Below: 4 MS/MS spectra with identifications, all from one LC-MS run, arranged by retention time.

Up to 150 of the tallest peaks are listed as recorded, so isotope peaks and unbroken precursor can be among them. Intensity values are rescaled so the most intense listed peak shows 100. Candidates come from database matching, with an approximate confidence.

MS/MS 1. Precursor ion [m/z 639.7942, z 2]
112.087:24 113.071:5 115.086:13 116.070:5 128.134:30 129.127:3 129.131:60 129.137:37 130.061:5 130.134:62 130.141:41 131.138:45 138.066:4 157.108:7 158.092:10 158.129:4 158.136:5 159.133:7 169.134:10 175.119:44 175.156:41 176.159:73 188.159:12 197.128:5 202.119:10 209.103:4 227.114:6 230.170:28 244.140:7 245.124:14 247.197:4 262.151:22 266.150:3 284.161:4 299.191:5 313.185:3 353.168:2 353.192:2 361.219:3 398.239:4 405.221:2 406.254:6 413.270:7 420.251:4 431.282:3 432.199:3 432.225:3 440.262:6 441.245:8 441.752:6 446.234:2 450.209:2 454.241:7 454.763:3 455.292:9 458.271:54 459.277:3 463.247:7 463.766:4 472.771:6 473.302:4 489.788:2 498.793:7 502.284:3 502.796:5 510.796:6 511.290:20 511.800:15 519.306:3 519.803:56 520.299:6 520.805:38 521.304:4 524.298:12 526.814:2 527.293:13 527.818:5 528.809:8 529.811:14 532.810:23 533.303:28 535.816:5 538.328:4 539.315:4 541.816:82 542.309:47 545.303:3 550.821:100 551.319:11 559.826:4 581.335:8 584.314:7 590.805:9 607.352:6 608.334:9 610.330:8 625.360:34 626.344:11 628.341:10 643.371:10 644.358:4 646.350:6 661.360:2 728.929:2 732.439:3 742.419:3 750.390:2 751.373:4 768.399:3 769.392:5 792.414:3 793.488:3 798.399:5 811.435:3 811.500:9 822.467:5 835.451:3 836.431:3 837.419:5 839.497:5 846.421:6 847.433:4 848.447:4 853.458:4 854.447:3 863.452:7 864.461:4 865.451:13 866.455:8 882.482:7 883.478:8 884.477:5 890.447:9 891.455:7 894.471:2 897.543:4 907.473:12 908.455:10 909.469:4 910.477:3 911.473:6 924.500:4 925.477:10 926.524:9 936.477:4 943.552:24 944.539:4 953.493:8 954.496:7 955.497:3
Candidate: [+229.1629]-S[+79.9663]RTS[+79.9663]PVSR
How sure: good
Alternative assignments: none in contention
Precursor error: +0.4 ppm
Explained intensity: 32%
Cleavages seen: 4 of 7
Source protein: Serine/arginine repetitive matrix protein 2 (SRRM2, Q9UQ35)
Assigned peaks: 175.119: y1, 262.151: y2, 361.219: y3, 458.271: y4, 157.108: y1-H2O, 158.092: y1-NH3, 244.140: y2-H2O, 245.124: y2-NH3, 440.262: y4-H2O, 441.245: y4-NH3, 527.293: y5-H3PO4, 628.341: y6-H3PO4, 455.292: b2-H3PO4, 590.805: precursor-H3PO4++, 112.087: Imm-R-NH3, 230.170: tag ion, 128.134: tag reporter, 129.127: tag reporter, 129.131: tag reporter, 129.137: tag reporter, 130.134: tag reporter, 130.141: tag reporter, 131.138: tag reporter, 459.277: y4 iso1

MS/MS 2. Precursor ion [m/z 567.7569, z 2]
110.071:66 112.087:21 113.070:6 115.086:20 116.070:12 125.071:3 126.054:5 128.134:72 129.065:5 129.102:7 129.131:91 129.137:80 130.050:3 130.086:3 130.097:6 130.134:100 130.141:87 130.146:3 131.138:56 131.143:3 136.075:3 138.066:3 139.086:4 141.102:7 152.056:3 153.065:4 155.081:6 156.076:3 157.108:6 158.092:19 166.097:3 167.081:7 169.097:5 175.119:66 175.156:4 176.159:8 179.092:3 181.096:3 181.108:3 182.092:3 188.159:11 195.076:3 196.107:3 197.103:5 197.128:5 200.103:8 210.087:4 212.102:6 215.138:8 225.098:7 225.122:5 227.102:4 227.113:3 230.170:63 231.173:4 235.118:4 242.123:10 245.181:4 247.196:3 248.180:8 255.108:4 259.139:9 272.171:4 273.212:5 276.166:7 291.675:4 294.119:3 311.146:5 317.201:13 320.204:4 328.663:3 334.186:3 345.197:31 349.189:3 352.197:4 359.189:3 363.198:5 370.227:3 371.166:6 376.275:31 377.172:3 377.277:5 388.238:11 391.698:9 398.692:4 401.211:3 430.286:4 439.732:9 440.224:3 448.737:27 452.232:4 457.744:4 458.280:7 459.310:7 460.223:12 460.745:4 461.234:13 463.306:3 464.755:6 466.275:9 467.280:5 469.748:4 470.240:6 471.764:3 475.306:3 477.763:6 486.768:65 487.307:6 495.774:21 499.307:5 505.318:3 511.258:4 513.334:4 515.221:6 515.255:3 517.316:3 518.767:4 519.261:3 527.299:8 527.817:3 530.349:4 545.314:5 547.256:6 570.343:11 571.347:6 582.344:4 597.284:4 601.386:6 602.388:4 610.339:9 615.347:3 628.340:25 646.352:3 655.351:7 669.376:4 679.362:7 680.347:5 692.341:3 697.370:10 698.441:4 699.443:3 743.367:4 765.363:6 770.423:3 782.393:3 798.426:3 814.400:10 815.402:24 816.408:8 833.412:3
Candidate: [+229.1629]-DLS[+79.9663]M[+15.9949]STR
How sure: good
Alternative assignments: [+229.1629]-DLSM[+15.9949]S[+79.9663]TR [speculative]
The site of the modification is ambiguous.
Precursor error: +0.1 ppm
Explained intensity: 47%
Cleavages seen: 5 of 6
Source protein: Zinc finger protein 330 (ZNF330, Q9Y3S2)
Assigned peaks (first sequence): 175.119: y1, 276.166: y2, 363.198: y3, 345.197: b1, 458.280: b2, 157.108: y1-H2O, 158.092: y1-NH3, 259.139: y2-NH3, 692.341: y6-H3PO4, 527.299: b3-H3PO4, 317.201: a1, 430.286: a2, 597.284: a3, 518.767: precursor-H3PO4++, 112.087: Imm-R-NH3, 230.170: tag ion, 128.134: tag reporter, 129.131: tag reporter, 129.137: tag reporter, 130.134: tag reporter, 130.141: tag reporter, 130.146: tag reporter, 131.138: tag reporter, 131.143: tag reporter, 231.173: tag ion iso1

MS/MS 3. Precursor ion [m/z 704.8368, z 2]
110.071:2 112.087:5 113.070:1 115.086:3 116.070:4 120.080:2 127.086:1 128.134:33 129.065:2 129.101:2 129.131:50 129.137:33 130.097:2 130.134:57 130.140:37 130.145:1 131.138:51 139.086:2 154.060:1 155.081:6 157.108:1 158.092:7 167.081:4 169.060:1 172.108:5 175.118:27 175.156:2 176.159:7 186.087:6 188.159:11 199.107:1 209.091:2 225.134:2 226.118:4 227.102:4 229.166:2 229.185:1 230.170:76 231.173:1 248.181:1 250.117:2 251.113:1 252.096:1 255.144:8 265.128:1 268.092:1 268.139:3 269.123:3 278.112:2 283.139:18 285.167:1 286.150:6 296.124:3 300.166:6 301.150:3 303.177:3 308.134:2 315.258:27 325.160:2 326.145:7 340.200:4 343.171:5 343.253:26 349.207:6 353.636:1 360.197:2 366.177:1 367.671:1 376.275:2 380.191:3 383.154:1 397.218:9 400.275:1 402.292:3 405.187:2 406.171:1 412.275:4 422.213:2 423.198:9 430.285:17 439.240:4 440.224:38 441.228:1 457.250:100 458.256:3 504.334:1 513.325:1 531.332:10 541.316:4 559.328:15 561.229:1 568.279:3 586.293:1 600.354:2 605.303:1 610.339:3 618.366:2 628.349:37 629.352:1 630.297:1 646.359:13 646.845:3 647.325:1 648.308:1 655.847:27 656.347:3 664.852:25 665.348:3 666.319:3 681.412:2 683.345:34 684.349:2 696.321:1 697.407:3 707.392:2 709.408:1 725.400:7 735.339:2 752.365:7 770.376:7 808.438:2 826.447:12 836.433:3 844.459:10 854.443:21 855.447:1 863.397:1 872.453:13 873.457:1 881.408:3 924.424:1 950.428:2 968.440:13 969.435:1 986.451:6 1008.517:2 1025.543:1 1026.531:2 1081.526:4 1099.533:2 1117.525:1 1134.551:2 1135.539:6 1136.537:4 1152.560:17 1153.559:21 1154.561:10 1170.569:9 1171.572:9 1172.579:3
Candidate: [+229.1629]-ISES[+79.9663]PEPGQR
How sure: firm
Alternative assignments: none in contention
Precursor error: -0.5 ppm
Explained intensity: 70%
Cleavages seen: 9 of 9
Source protein: Transcription regulator protein BACH1 (BACH1, O14867)
Assigned peaks: 175.118: y1, 303.177: y2, 360.197: y3, 457.250: y4, 586.293: y5, 683.345: y6, 343.253: b1, 430.285: b2, 559.328: b3, 157.108: y1-H2O, 158.092: y1-NH3, 285.167: y2-H2O, 286.150: y2-NH3, 343.171: y3-NH3, 439.240: y4-H2O, 440.224: y4-NH3, 568.279: y5-H2O, 666.319: y6-NH3, 752.365: y7-H3PO4, 881.408: y8-H3PO4, 968.440: y9-H3PO4, 412.275: b2-H2O, 541.316: b3-H2O, 628.349: b4-H3PO4, 725.400: b5-H3PO4, 854.443: b6-H3PO4, 1008.517: b8-H3PO4, 315.258: a1, 402.292: a2, 531.332: a3, 655.847: precursor-H3PO4++, 696.321: precursor-NH3++, 127.086: internal-PG-CO, 155.081: internal-PG, 186.087: internal-GQ, 199.107: internal-PE-CO, 209.091: internal-PE-H2O, 227.102: internal-PE, 283.139: internal-PGQ, 112.087: Imm-R-NH3, 230.170: tag ion, 128.134: tag reporter, 129.131: tag reporter, 129.137: tag reporter, 130.134: tag reporter, 130.140: tag reporter, 130.145: tag reporter, 131.138: tag reporter, 231.173: tag ion iso1, 441.228: y4-NH3 iso1, 458.256: y4 iso1, 629.352: b4-H3PO4 iso1, 656.347: precursor-H3PO4++ iso1, 684.349: y6 iso1, 855.447: b6-H3PO4 iso1, 969.435: y9-H3PO4 iso1

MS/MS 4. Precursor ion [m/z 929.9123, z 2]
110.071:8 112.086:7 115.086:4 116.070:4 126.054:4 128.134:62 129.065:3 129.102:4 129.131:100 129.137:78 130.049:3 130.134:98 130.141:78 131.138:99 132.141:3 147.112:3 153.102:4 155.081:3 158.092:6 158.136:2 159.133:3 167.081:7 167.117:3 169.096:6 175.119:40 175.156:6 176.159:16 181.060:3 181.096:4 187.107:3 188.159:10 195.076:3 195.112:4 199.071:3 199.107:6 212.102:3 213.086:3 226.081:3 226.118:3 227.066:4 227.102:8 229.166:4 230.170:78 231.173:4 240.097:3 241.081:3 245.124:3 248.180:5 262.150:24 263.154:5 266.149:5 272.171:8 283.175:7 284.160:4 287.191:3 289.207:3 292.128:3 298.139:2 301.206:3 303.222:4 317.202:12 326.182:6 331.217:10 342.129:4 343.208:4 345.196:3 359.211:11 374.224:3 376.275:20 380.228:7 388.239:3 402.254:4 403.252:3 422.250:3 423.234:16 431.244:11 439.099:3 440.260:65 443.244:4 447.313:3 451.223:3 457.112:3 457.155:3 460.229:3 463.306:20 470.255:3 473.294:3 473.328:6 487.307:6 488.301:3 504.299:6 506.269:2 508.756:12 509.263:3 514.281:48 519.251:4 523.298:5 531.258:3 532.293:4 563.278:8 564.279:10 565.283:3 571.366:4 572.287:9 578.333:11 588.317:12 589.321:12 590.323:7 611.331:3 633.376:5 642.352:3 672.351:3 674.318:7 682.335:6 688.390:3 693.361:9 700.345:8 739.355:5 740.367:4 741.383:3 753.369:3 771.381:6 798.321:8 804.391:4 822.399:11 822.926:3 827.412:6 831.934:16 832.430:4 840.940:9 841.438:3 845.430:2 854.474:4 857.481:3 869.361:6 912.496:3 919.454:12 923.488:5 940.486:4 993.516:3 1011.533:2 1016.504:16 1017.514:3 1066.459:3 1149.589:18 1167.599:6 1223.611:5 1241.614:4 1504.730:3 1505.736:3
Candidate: [+229.1629]-SNT[+79.9663]PESIAET[+79.9663]PPAR
How sure: good
Alternative assignments: none in contention
Precursor error: -0.7 ppm
Explained intensity: 57%
Cleavages seen: 5 of 13
Source protein: Insulin receptor substrate 2 (IRS2, Q9Y4H2)
Assigned peaks: 175.119: y1, 343.208: y3, 440.260: y4, 317.202: b1, 431.244: b2, 158.092: y1-NH3, 326.182: y3-NH3, 422.250: y4-H2O, 423.234: y4-NH3, 523.298: y5-H3PO4, 923.488: y9-H3PO4, 1149.589: y11-H3PO4, 514.281: b3-H3PO4, 611.331: b4-H3PO4, 827.412: b6-H3PO4, 940.486: b7-H3PO4, 1011.533: b8-H3PO4, 289.207: a1, 403.252: a2, 266.149: internal-PPA, 112.086: Imm-R-NH3, 230.170: tag ion, 128.134: tag reporter, 129.131: tag reporter, 129.137: tag reporter, 130.134: tag reporter, 130.141: tag reporter, 131.138: tag reporter, 132.141: tag reporter iso1, 231.173: tag ion iso1

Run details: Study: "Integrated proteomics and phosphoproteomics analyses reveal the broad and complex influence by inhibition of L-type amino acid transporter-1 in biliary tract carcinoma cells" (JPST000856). The sample was taken from Homo sapiens. Sample details: strain: KKU-100; material: biliary tract cancer cells; extract: IMAC phosphopeptide enrichment. Proteolytic enzyme: trypsin. Measured on Q Exactive.